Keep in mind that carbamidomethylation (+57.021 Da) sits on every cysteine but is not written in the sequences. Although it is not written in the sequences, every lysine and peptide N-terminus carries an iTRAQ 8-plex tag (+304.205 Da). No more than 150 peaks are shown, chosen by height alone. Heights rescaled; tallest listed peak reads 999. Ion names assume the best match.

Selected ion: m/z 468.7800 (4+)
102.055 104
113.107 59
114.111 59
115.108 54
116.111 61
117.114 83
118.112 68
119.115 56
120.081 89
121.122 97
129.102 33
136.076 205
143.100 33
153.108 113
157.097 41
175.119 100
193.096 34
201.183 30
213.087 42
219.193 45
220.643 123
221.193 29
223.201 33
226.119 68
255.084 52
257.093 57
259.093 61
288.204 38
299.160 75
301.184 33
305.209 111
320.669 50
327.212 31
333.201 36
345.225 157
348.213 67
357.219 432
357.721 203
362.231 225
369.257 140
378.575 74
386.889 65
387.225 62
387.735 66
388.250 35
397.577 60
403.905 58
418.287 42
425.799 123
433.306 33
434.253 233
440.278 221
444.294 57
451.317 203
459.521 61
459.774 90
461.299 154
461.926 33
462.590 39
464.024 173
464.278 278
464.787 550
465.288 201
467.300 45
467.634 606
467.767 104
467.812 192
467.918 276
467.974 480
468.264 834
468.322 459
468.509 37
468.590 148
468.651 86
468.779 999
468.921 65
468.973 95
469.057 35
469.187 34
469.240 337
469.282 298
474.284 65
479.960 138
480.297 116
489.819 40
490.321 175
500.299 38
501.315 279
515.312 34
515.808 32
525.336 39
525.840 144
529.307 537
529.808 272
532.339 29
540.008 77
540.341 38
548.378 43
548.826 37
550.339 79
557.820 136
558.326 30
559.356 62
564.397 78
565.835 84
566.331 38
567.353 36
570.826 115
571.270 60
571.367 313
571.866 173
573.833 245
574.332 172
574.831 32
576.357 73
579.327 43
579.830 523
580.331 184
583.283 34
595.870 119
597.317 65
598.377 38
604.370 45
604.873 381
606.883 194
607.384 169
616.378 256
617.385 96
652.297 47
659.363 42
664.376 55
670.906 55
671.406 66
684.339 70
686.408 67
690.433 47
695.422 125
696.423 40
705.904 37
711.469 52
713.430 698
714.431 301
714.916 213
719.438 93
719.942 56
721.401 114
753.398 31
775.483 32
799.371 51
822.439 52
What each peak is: 102.055: immonium E, 113.107: reporter, 114.111: reporter, 115.108: reporter, 116.111: reporter, 117.114: reporter, 118.112: reporter, 119.115: reporter, 121.122: reporter, 136.076: immonium Y, 175.119: y1, 288.204: y2, 305.209: intact tag, 327.212: y3-H2O, 345.225: y3, 369.257: b1 2+, 425.799: b2 2+, 444.294: y4, 464.278: p-H2O 4+, 490.321: b3 2+, 501.315: y5, 525.840: b4 2+, 567.353: b5-H2O 2+, 576.357: b5 2+, 595.870: b6-H2O 2+, 604.873: b6 2+, 664.376: y6, 686.408: b7 2+, 705.904: b8-H2O 2+, 714.916: b8 2+, 721.401: y7, 822.439: y8
ID: KLEATGYGVGLR, probability 90%
Mods: only the fixed ones
Formula: C70[13C]14H142N22[15N]2O23
Precursor mass error: -9.7 ppm
Explained intensity: 18%
Backbone bonds with an ion: 11 of 11
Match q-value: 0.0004

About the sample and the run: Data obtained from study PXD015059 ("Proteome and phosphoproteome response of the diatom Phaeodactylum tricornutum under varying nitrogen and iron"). Taxon: Phaeodactylum tricornutum. Experimental condition: material: cells. Proteolysis was carried out with trypsin. The mass spectrometer was LTQ Orbitrap Velos.